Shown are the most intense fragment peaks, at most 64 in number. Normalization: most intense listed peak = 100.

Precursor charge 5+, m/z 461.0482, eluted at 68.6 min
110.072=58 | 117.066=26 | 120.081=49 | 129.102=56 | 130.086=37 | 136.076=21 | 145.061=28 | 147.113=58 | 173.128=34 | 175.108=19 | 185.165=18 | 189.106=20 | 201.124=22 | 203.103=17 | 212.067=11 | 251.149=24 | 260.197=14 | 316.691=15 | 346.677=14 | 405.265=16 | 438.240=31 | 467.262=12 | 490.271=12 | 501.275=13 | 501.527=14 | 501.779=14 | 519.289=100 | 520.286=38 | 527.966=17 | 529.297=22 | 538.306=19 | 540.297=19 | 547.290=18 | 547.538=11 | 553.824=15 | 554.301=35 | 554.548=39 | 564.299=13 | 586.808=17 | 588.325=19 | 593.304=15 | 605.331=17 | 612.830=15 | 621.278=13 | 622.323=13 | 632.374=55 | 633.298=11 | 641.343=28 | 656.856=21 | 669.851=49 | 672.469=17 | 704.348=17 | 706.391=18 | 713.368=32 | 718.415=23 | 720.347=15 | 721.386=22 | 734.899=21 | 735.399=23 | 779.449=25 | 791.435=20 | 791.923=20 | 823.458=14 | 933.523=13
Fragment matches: 519.289 (y4); 147.113 (y1); 110.072 (H immonium); 129.102 (y1-H2O); 632.374 (y5); 120.081 (F immonium); 130.086 (y1-NH3); 173.128 (internal IS-CO); 713.368 (b16²⁺); 438.240 (y11³⁺); 145.061 (b2); 117.066 (a2); 779.449 (y6); 251.149 (internal HL); 735.399 (y13²⁺ isotope); 201.124 (internal IS); 734.899 (y13²⁺); 656.856 (y11²⁺); 791.435 (y14²⁺); 588.325 (y10²⁺); 706.391 (y12²⁺); 527.966 (y14³⁺); 720.347 (b9); 316.691 (y5²⁺); 933.523 (y8); 621.278 (b8); 501.275 (y4-H2O); 490.271 (y13³⁺); 467.262 (y8²⁺)
Match: SGGPHGAGVLGVHLEGPFISREK
Confidence in the match: confident, 99%
PTMs: none
Precursor error: +0.9 ppm
Explained intensity: 56%
Bonds covered: 13 of 22
Species: Mus musculus
Order not shown by the fragments: S1-G2, G3-G8, L14-E15, S20-E22

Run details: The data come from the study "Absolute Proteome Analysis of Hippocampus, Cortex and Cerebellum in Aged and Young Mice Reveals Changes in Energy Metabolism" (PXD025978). Taxonomy: Mus musculus. The sample: strain: C57BL/10J; extract: SDS lysate, MED FASP LysC and trypsin digest. The digest was prepared with trypsin. Which instrument and fragmentation? Q Exactive HF and HCD.